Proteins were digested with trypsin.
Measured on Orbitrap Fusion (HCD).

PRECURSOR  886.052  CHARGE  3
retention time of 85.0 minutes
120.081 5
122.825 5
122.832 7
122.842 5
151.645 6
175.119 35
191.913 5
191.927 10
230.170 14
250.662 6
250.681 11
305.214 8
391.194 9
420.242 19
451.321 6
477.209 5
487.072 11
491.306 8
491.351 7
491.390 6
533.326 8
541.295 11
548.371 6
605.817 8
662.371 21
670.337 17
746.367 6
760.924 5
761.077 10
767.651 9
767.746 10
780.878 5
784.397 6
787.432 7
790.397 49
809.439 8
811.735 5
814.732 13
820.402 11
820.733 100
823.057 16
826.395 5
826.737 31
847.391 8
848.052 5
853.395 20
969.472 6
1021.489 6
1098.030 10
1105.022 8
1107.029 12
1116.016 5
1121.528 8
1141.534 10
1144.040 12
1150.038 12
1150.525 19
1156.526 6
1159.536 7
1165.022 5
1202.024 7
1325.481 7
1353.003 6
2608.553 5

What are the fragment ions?
175.119 -> y1 +R; 391.194 -> y3 +TD; 541.295 -> y6^2+ +EK[TMTpro]E; 605.817 -> y7^2+ +E; 670.337 -> y8^2+ +E; 420.242 -> b1 +[TMTpro]-D; 533.326 -> b2 +L; 662.371 -> b3 +E; 809.439 -> b4 +F; 969.472 -> b5 +C[Carbamidomethyl]; 853.395 -> parent-98^3+; 120.081 -> F immonium; 305.214 -> cleaved tag

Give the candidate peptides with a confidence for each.
[TMTpro]-DLEFC[Carbamidomethyl]S[Phospho]T[Phospho]EEEK[TMTpro]ETDR
Match probability: 0.99

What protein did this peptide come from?
La-related protein 7 (Larp7, Q05CL8), residues 329 to 343.

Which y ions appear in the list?
y1, y3, y6, y7 and y8.

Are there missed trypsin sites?
1 missed: after K11.